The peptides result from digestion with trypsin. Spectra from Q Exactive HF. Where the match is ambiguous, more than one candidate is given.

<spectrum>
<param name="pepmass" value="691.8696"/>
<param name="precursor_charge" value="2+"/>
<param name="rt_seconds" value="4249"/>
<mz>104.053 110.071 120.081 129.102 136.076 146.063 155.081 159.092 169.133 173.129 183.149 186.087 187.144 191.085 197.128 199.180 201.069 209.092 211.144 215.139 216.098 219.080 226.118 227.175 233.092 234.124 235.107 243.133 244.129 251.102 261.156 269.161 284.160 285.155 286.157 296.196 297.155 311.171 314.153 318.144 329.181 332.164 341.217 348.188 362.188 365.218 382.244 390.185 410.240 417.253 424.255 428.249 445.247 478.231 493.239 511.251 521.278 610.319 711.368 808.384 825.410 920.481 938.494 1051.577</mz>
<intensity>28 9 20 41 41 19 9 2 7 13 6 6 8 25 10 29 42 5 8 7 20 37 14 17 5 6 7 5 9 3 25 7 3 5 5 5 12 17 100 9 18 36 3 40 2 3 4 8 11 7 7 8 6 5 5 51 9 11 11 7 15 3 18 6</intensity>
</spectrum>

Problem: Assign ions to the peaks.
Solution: 261.156 y2 +NK | 348.188 y3 +S | 511.251 y4 +Y | 610.319 y5 +V | 711.368 y6 +T | 825.410 y7 +N | 938.494 y8 +I | 1051.577 y9 +I | 219.080 b2 +MS | 332.164 b3 +L | 445.247 b4 +I | 129.102 y1-18 | 244.129 y2-17 | 493.239 y4-18 | 808.384 y7-17 | 920.481 y8-18 | 201.069 b2-18 | 314.153 b3-18 | 191.085 a2 | 417.253 a4 | 199.180 int(LI-28) | 216.098 int(NT) | 227.175 int(LI) | 233.092 int(YS-18) | 251.102 int(YS) | 311.171 int(INT-18) | 329.181 int(INT) | 341.217 int(IIN) | 428.249 int(INTV) | 478.231 int(NTVY) | 104.053 imm M | 136.076 imm Y

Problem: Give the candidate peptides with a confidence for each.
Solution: MSLIINTVYSNK
Certainty: 99%

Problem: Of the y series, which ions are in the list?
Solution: y2, y3, y4, y5, y6, y7, y8 and y9.

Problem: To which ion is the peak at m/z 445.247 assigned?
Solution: The ion at m/z 445.247 is b4, corresponding to the first 4 residues (MSLI), charge 1+.